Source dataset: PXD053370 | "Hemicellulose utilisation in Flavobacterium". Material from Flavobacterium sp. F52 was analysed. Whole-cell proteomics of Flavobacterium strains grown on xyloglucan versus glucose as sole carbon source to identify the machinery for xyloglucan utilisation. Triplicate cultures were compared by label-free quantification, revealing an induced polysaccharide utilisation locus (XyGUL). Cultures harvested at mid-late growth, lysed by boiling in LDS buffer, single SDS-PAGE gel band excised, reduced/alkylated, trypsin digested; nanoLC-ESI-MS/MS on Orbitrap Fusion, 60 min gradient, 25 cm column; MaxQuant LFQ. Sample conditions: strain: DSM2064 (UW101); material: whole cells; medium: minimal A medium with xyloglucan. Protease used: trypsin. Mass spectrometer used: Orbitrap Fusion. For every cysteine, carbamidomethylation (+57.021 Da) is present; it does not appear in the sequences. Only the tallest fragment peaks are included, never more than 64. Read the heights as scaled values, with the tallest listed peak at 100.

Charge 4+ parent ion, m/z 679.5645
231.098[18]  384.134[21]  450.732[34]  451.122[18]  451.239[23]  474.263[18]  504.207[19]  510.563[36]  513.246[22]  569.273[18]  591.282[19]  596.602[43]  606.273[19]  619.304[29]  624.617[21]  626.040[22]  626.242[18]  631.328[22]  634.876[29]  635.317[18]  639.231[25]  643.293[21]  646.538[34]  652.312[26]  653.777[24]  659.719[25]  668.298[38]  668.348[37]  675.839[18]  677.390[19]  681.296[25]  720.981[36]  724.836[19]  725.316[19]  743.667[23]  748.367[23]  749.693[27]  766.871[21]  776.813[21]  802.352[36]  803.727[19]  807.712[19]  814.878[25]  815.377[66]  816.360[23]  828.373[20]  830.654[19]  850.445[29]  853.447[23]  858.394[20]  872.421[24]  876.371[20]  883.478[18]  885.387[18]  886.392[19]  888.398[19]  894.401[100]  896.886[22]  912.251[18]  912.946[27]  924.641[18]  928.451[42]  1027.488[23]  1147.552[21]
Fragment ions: [(894.401, "y14++"), (596.602, "y14+++"), (807.712, "y19+++"), (815.377, "b6"), (928.451, "b7"), (876.371, "y7-NH3"), (885.387, "y14-H2O++")]
Hits:
1. FFDKYNIPYTKEEFEEHMYGK, probability 60%
Precursor neutral mass: 2714.229 Da